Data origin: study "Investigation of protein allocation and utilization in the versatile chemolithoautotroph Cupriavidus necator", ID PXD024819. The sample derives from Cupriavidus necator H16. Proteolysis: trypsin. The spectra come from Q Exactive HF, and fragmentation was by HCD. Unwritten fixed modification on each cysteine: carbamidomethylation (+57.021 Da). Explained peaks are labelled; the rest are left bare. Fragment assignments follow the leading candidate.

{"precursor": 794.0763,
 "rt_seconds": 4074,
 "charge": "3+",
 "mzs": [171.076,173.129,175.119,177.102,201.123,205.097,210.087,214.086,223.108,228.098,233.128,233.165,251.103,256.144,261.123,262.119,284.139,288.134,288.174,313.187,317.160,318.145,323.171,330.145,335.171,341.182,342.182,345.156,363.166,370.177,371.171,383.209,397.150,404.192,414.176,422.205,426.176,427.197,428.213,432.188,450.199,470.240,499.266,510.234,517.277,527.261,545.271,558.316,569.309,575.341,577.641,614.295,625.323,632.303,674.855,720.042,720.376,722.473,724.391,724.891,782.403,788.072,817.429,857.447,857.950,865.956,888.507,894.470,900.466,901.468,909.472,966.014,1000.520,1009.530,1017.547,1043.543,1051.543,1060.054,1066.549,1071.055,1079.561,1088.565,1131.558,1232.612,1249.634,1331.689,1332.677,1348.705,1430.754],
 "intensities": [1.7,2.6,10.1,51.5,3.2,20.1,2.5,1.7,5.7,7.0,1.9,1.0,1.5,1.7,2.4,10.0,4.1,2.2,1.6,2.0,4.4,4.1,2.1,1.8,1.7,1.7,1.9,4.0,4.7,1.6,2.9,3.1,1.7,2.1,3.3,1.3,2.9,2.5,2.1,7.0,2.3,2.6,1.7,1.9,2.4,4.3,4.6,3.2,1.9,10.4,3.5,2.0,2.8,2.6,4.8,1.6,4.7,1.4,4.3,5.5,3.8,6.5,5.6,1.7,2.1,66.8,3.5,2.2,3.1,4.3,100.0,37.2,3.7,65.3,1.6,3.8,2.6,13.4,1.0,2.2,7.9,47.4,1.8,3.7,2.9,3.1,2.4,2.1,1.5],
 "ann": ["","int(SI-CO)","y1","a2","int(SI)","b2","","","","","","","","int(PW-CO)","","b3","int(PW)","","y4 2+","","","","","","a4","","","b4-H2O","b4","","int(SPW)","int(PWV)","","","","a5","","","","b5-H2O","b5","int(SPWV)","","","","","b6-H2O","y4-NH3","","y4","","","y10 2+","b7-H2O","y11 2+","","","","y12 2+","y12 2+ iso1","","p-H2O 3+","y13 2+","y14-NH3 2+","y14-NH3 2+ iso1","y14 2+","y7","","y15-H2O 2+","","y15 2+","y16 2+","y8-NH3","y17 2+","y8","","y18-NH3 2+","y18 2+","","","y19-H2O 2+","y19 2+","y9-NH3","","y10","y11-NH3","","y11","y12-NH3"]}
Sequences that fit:
1. GFGTSISPWVVTMEALEPFRR - 99%
Modifications: none; Chemical formula: C109H166N28O30S; Monoisotopic mass: 2379.2045 Da; Precursor error: +1.1 ppm; Share of listed intensity explained: 83%; Backbone bonds with an ion: 14 of 20; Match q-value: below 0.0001; Protein: fumarylacetoacetase (fahA, Q0K0L9); Position in protein: 258-278; Organism: Cupriavidus necator; Observed mass: 2379.207 Da